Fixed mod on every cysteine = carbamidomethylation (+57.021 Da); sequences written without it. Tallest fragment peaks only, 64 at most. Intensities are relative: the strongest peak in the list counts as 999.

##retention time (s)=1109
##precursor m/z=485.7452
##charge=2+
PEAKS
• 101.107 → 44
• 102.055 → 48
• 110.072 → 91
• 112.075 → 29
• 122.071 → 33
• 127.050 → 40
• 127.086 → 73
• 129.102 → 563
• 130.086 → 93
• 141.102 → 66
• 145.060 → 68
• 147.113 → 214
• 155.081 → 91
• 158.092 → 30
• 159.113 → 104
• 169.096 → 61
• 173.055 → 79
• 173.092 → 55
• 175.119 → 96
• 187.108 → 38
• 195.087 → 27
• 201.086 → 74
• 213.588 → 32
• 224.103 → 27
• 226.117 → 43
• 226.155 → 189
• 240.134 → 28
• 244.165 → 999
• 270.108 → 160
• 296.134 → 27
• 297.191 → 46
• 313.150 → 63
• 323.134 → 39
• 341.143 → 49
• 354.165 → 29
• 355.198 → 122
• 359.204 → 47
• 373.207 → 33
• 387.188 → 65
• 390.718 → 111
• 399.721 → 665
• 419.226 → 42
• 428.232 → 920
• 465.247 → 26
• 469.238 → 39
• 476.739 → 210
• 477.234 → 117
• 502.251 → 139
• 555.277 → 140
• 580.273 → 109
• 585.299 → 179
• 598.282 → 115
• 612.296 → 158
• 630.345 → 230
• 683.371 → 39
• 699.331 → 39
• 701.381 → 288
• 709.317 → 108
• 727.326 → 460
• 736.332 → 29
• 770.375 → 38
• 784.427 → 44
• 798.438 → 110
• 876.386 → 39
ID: DGPAKEEPK - 99%
Elemental formula: C41H67N11O16
Theoretical neutral mass: 969.4767 Da
Precursor mass error: -0.9 ppm
Intensity explained: 84%
Observed mass: 969.476 Da
Cleavage: one end was not made by the enzyme
Peak annotations:
* 101.107 = imm. K
* 102.055 = imm. E
* 127.086 = int GP-28
* 129.102 = y1-18
* 130.086 = y1-17
* 141.102 = int PA-28
* 145.060 = a2
* 147.113 = y1
* 155.081 = int GP
* 169.096 = int PA
* 173.055 = b2
* 226.117 = b5-18^2
* 226.155 = y2-18
* 244.165 = y2
* 270.108 = b3
* 297.191 = int PAK
* 313.150 = a4
* 323.134 = b4-18
* 341.143 = b4
* 355.198 = y3-18
* 373.207 = y3
* 387.188 = int KEE
* 390.718 = y7-18^2
* 399.721 = y7^2
* 419.226 = y8-18^2
* 428.232 = y8^2
* 469.238 = b5
* 476.739 = p-18^2
* 477.234 = p-17^2
* 502.251 = y4
* 555.277 = int PAKEE
* 580.273 = b6-18
* 598.282 = b6
* 630.345 = y5
* 683.371 = y6-18
* 699.331 = a7
* 701.381 = y6
* 709.317 = b7-18
* 727.326 = b7
* 798.438 = y7

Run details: The biological source of the sample is Mus musculus. The sample: genotype: wild type; material: forebrain; extract: integral membrane fraction (carbonate-extracted); time: adult. The protease used was trypsin.